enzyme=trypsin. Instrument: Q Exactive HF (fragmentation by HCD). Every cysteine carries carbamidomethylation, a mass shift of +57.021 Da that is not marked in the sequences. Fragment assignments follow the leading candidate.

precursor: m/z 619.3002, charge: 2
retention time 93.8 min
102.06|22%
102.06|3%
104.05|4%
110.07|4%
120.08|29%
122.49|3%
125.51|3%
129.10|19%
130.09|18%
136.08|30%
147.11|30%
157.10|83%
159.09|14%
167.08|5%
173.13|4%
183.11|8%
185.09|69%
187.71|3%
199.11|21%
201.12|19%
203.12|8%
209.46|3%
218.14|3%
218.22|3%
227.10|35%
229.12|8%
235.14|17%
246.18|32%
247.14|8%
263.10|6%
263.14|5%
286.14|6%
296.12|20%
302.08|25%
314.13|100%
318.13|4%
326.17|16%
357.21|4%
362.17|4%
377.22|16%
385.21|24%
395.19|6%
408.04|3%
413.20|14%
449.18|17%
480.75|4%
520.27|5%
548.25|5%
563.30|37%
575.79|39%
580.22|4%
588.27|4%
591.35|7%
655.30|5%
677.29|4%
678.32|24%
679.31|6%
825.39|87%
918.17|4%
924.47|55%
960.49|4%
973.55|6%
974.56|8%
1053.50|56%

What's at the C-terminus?
Lysine (K).

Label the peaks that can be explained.
147.11  y(1) +K
246.18  y(2) +V
377.22  y(3) +M
563.30  y(4) +W
678.32  y(5) +D
825.39  y(6) +F
924.47  y(7) +V
1053.50  y(8) +E
575.79  y(9) 2+ +P
185.09  b(2) +SP
314.13  b(3) +E
413.20  b(4) +V
129.10  y(1)-H2O
130.09  y(1)-NH3
167.08  b(2)-H2O
296.12  b(3)-H2O
395.19  b(4)-H2O
157.10  a(2)
286.14  a(3)
385.21  a(4)
199.11  int PE-CO
201.12  int EV-CO
227.10  int PE
229.12  int EV
247.14  int VF
263.10  int FD
326.17  int PEV
362.17  int VFD
449.18  int FDW
548.25  int VFDW
580.22  int FDWM
588.27  int PEVFD
102.06  Imm-E
104.05  Imm-M
120.08  Imm-F
159.09  Imm-W

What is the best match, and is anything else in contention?
SPEVFDWMVK
How sure: confident
Competing matches: nothing close

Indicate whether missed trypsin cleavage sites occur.
Missed cleavages: none.

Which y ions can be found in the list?
y1, y2, y3, y4, y5, y6, y7, y8 and y9.